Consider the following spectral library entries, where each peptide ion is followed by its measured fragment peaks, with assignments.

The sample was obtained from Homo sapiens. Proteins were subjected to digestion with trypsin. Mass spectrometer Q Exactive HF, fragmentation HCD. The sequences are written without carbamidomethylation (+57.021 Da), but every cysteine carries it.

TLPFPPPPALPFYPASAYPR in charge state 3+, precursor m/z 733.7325
m=1170.586 i=8.3
m=1169.567 i=27.7
m=1168.590 i=39.2 <y10>
m=1072.529 i=7.7
m=1071.513 i=13.7 <y9>
m=1031.576 i=9.8 <b10>
m=980.530 i=7.0
m=943.486 i=6.3
m=924.458 i=24.3 <y8>
m=898.986 i=6.3
m=898.500 i=12.5
m=897.555 i=6.2
m=892.473 i=11.5
m=871.456 i=10.2
m=870.971 i=6.4 <y16++>
m=822.438 i=7.5 <y15++>
m=817.464 i=33.6
m=774.401 i=9.0 <y14++ 13C>
m=773.905 i=8.3 <y14++>
m=761.398 i=100.0 <y7>
m=716.391 i=6.7
m=704.378 i=13.6
m=686.395 i=13.5
m=664.346 i=16.2 <y6>
m=593.307 i=16.8 <y5>
m=585.313 i=7.5
m=584.794 i=9.5 <y10++>
m=573.343 i=27.2 <internal PPPPAL>
m=476.283 i=7.7
m=460.258 i=13.8 <internal PPPPA>
m=408.197 i=8.9
m=381.198 i=14.8 <y7++>
m=245.129 i=37.0 <y4-NH3++>
m=219.176 i=57.8
m=217.135 i=32.5
m=215.139 i=9.4 <b2>
m=187.146 i=15.6 <a2>
m=183.150 i=6.0
m=175.120 i=12.2 <y1>
m=169.096 i=8.6 <internal PA>
ID confidence: near certain

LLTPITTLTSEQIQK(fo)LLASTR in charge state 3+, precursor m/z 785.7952
m=1426.765 i=16.9
m=1314.757 i=16.7 <y11>
m=1202.657 i=20.9
m=1201.675 i=51.4
m=1200.690 i=21.2
m=1088.596 i=21.7
m=1074.589 i=16.7
m=1057.632 i=43.7 <y9>
m=1015.585 i=66.2
m=975.513 i=31.8
m=974.509 i=19.0
m=944.558 i=100.0 <y8>
m=927.545 i=29.1
m=874.456 i=28.6
m=873.452 i=21.8
m=843.452 i=41.1
m=826.495 i=27.5
m=816.498 i=72.1 <y7>
m=805.451 i=41.9
m=768.413 i=54.0
m=704.351 i=20.6
m=703.356 i=18.7
m=660.409 i=68.0 <y6>
m=584.344 i=19.5 <y10-H2O++>
m=547.322 i=72.3 <y5>
m=471.261 i=32.9
m=443.270 i=24.2
m=434.238 i=92.5 <y4>
m=372.194 i=26.8
m=369.190 i=22.4
m=363.200 i=59.5 <y3>
m=341.202 i=22.9
m=328.229 i=22.8 <b3>
m=308.090 i=34.5
m=228.115 i=23.8
m=227.176 i=53.0 <b2>
m=211.145 i=23.4 <internal PI>
m=199.182 i=43.3 <a2>
m=183.149 i=25.3 <internal PI-CO>
m=175.120 i=17.6 <y1>
ID confidence: very likely